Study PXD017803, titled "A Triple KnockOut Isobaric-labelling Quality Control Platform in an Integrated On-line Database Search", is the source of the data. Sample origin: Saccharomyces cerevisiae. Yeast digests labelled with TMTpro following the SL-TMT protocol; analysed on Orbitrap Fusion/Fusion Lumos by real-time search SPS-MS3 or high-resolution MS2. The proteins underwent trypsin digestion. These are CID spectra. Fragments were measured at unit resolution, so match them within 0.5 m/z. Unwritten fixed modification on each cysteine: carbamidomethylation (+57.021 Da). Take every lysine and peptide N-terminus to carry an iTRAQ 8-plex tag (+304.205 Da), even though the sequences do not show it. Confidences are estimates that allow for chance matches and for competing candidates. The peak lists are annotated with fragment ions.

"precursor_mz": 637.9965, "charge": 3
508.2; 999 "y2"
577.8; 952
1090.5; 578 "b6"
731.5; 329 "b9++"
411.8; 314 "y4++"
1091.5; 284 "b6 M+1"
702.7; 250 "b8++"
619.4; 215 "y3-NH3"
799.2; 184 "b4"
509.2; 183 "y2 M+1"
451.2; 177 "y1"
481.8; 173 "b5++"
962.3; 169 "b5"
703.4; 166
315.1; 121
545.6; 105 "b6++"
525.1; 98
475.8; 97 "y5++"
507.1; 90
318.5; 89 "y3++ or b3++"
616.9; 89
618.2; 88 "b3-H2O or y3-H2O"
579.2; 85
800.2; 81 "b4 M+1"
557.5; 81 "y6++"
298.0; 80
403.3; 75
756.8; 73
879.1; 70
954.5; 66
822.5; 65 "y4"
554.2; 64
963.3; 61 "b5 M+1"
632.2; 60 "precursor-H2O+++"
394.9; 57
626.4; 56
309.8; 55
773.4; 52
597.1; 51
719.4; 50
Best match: EDSYYQWQGK
Confidence in the match: 99%
Share of listed intensity explained: 66%
Bond coverage: 5 of 9
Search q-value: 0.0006
From protein: Probable secreted beta-glucosidase UTH1 (UTH1, P36135)
Observed mass: 1910.968 Da
Order not fixed by the main ion series: E1-Y4, W7-Q8